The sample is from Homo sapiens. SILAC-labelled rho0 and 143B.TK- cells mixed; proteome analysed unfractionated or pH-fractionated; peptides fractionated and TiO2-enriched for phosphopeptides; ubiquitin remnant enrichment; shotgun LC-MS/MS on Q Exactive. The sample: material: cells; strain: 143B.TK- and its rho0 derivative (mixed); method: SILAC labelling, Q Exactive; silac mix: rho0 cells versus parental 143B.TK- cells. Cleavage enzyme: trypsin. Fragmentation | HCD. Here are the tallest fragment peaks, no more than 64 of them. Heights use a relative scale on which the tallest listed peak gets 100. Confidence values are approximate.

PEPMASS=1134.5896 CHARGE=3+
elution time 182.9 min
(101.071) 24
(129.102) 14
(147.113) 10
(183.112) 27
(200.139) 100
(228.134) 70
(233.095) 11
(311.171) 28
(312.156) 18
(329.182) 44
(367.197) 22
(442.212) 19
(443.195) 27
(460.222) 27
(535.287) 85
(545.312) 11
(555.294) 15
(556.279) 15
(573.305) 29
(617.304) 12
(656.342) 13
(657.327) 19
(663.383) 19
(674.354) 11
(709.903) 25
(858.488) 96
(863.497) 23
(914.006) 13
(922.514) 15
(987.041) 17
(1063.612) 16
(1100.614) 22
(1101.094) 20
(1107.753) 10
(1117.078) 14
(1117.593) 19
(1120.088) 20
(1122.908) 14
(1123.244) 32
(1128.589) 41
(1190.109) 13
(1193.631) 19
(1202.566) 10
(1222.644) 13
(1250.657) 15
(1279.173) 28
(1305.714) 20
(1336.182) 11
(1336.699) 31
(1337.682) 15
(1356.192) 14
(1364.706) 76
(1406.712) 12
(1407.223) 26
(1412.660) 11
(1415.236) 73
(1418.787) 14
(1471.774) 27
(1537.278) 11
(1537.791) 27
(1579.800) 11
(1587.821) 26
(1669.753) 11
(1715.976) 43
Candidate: QVTMLTGNGGGWNIEQPSILNQSLSLKPYQK (confidence 99%)
Modified residues: none
Formula: C150H241N41O47S
Theoretical neutral mass: 3400.7449 Da
Matched intensity: 83%
Bonds covered: 20 of 30
Protein match: SWI/SNF-related matrix-associated actin-dependent regulator of chromatin subfamily A containing DEAD/H box 1 (SMARCAD1, Q9H4L7)
Explained peaks:
a(1)	101.071
y(1)-H2O	129.102
y(1)	147.113
a(2)	200.139
b(2)	228.134
internal-TM	233.095
b(3)-H2O	311.171
b(3)-NH3	312.156
b(3)	329.182
b(4)-H2O	442.212
b(4)-NH3	443.195
b(4)	460.222
y(4)	535.287
a(5)	545.312
b(5)-H2O	555.294
b(5)-NH3	556.279
b(5)	573.305
b(6)-H2O	656.342
b(6)-NH3	657.327
y(5)	663.383
b(6)	674.354
y(12)++	709.903
y(15)++	858.488
y(7)	863.497
y(16)-NH3++	914.006
y(16)++	922.514
y(17)++	987.041
y(9)	1063.612
y(19)++	1100.614
precursor-H2O+++	1128.589
y(20)++	1193.631
b(12)	1202.566
y(22)++	1250.657
y(23)++	1279.173
y(11)	1305.714
y(24)++	1336.182
y(25)-NH3++	1356.192
y(25)++	1364.706
y(26)-NH3++	1406.712
y(26)-NH3++ iso1	1407.223
b(14)-NH3	1412.660
y(26)++	1415.236
y(12)	1418.787
y(27)++	1471.774
y(28)++	1537.278
y(28)++ iso1	1537.791
y(29)++	1587.821
b(16)-NH3	1669.753
y(15)	1715.976